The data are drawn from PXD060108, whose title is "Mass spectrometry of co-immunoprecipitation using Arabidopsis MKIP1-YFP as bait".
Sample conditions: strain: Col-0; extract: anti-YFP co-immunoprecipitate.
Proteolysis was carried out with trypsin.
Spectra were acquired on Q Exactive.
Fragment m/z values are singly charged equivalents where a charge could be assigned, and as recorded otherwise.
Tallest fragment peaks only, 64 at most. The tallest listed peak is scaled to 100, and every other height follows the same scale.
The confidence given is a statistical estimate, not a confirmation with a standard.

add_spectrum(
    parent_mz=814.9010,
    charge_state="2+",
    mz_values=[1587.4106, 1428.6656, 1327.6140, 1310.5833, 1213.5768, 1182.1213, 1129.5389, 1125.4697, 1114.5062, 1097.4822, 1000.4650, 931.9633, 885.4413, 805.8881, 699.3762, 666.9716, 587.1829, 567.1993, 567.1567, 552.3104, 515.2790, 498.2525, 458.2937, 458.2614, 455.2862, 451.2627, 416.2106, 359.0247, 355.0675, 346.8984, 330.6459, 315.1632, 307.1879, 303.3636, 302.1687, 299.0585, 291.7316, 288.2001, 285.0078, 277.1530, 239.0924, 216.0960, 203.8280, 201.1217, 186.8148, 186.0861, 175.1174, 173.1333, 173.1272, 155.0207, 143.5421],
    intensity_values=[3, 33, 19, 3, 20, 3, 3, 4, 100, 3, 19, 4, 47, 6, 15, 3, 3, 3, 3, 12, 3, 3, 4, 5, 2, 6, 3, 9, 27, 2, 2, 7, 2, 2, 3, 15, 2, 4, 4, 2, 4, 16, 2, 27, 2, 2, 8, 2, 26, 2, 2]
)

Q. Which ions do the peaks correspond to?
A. y1 +R at 175.1174 | y2 +L at 288.2001 | y3 +Y at 451.2627 | y4 +T at 552.3104 | y5 +F at 699.3762 | y7 +GE at 885.4413 | y8 +D at 1000.4650 | y9 +N at 1114.5062 | y10 +V at 1213.5768 | y11 +N at 1327.6140 | y12 +T at 1428.6656 | b2 +TV at 201.1217 | b3 +T at 302.1687 | b4 +N at 416.2106 | b5 +V at 515.2790 | y9-NH3 at 1097.4822 | y11-NH3 at 1310.5833 | b5-NH3 at 498.2525 | a2 at 173.1272 | precursor-H2O^2 at 805.8881 | int. TN at 216.0960 | int. YL at 277.1530 | int. VTN at 315.1632

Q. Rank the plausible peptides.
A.
1) TVTNVNDGEFTYLR (0.99)

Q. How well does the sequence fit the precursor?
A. theoretical_mz=814.8994; error=+2.0 ppm.

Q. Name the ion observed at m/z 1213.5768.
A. The signal at m/z 1213.5768 is annotated y10: the last 10 residues (VNDGEFTYLR), charge 1+.

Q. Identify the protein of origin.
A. Subtilisin-like protease SBT4.1 (SBT4.1, F4IG09), residues 679 to 692.

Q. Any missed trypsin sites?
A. The peptide contains none.